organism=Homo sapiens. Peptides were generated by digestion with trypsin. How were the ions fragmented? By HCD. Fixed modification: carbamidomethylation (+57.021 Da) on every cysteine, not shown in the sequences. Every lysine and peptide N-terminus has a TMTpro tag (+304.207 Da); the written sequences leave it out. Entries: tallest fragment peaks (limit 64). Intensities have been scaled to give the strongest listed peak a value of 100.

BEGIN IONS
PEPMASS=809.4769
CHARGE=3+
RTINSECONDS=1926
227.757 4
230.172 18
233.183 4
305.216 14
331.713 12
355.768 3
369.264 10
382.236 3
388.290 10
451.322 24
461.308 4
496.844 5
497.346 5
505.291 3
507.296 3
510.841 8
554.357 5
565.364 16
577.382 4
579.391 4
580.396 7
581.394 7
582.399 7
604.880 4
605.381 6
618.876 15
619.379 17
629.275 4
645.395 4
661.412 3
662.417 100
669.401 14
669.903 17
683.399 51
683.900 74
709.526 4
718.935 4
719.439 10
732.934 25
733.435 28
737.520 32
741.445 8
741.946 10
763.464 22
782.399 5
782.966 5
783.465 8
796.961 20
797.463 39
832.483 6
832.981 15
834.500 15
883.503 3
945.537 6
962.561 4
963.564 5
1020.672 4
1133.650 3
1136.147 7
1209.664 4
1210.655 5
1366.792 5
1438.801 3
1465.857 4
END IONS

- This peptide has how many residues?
  14 residues.

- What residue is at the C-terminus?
  Lysine, K.

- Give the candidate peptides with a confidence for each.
  KPSVSEEVQATPNK 99%

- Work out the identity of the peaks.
  305.216 whole tag
331.713 y3²⁺
369.264 b1²⁺
382.236 y4²⁺
451.322 y1
461.308 b3²⁺
510.841 b4²⁺
554.357 b5²⁺
565.364 y2
618.876 b6²⁺
619.379 b6²⁺ M+1
629.275 int. PSVSEE
645.395 y3-NH3
662.417 y3
683.399 b7²⁺
683.900 b7²⁺ M+1
709.526 a1
732.934 b8²⁺
733.435 b8²⁺ M+1
737.520 b1
763.464 y4
796.961 b9²⁺
832.483 b10²⁺
834.500 y5
945.537 y6-NH3
962.561 y6
1020.672 b4